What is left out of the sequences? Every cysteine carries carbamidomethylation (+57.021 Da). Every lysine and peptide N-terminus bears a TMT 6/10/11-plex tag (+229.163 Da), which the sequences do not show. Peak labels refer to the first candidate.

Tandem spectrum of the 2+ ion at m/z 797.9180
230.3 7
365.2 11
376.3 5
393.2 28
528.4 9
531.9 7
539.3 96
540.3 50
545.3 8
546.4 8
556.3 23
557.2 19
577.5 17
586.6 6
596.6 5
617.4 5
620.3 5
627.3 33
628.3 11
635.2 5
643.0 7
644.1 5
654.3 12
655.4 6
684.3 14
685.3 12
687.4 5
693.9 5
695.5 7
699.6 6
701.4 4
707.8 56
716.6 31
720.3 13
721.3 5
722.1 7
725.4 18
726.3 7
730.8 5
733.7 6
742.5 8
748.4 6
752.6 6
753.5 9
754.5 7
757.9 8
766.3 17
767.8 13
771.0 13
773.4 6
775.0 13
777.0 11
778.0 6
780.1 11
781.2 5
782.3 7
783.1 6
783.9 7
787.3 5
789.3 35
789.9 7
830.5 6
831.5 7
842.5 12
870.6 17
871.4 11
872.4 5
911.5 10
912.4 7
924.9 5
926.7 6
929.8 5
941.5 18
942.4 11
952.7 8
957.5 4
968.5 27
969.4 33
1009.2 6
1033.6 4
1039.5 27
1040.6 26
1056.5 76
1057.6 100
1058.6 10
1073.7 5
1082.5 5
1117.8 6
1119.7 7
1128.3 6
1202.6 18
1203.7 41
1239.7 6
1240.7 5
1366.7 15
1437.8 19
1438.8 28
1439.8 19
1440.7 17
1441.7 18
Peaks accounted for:
y2 +KY	539.3
y3 +D	654.3
y4 +A	725.4
y5 +W	911.5
y6 +G	968.5
y7 +A	1039.5
y8 +Y	1202.6
b1 +Y	393.2
b2 +Y	556.3
b3 +A	627.3
b4 +G	684.3
b5 +W	870.6
b6 +A	941.5
b7 +D	1056.5
a1	365.2
a2	528.4
a5	842.5
prec-H2O++	789.3
b3 iso1	628.3
y3 iso1	655.4
y4 iso1	726.3
b5 iso1	871.4
y5 iso1	912.4
b6 iso1	942.4
Candidate: YYAGWADKY
Reliability: very high, 99%
Lower-ranked matches: none in contention
Modifications: only the fixed ones
Theoretical neutral mass: 1593.8233 Da
Mass error: -1.2 ppm
Matched intensity: 37%
Species: Rattus norvegicus
Order not shown by the fragments: K8-Y9

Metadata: The sample was prepared from Rattus norvegicus. Experimental condition: strain: Han Wistar (RjHan:WI); time: 12 weeks on diet; diet: CDAA and CSAA animals mixed in one TMT plex. The peptides result from digestion with trypsin. Data were collected with CID fragmentation on Orbitrap Fusion Lumos. Expect fragment mass errors of up to 0.5 m/z.